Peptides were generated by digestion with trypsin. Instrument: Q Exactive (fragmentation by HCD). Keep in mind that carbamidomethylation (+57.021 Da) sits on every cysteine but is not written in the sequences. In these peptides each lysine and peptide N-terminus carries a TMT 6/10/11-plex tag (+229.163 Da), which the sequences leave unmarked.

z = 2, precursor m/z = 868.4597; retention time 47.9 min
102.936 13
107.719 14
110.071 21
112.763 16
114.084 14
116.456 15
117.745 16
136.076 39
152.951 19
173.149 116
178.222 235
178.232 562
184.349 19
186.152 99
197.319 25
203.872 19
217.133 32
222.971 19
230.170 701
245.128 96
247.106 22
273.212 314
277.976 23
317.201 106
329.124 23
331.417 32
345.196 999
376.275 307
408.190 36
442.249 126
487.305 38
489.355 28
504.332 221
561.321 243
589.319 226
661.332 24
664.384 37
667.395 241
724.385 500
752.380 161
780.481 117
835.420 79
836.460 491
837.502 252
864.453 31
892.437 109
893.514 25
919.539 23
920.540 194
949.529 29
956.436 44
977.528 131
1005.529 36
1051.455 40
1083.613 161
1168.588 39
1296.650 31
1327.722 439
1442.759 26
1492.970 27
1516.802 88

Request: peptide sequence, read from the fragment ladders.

Precursor at m/z 868.4597 and 2+, hence neutral mass 1734.905 Da.

y ladder as read from the C-terminus, with water plus a proton (19.018) as the base:
y1 376.275: +357.257 = K(+229.16)
y2 504.332: +128.057 = Q
y3 667.395: +163.063 = Y
y4 780.481: +113.086 = L/I
y5 837.502: +57.021 = G
Intact peptide (MH+) less the final y ion: 898.41 = unidentified residues

b-ion ladder, read starting at the N-terminus, from a single proton (1.007):
b1 345.196: +344.189 = D with the terminal +229.16
b2 442.249: +97.053 = P
b3 589.319: +147.070 = F
b4 752.380: +163.061 = Y
b6 956.436: +204.056 = possibly G + M(+15.99) (order not shown)

Given the precursor mass, the b ion at 752.380 and the y ion at 837.502 break bonds that are 147.04 apart: M(+15.99)

Matched to DPFYM[Oxidation]GLYQK, 1734.906 Da calc. The mass differences alone cannot distinguish L from I.

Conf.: very strong
Fragment assignments: immonium Y 136.076, whole tag 230.170, a(1) 317.201, b(1) 345.196, y(1) 376.275, internal PFY 408.190, b(2) 442.249, y(2)-17 487.305, y(2) 504.332, a(3) 561.321, b(3) 589.319, y(3) 667.395, a(4) 724.385, b(4) 752.380, y(4) 780.481, b(5)-64 835.420, p-64^2+ 836.460, y(5) 837.502, b(6)-64 892.437, y(6)-64 920.540, b(6) 956.436, b(8)-64 1168.588, b(9)-64 1296.650, y(9)-64 1327.722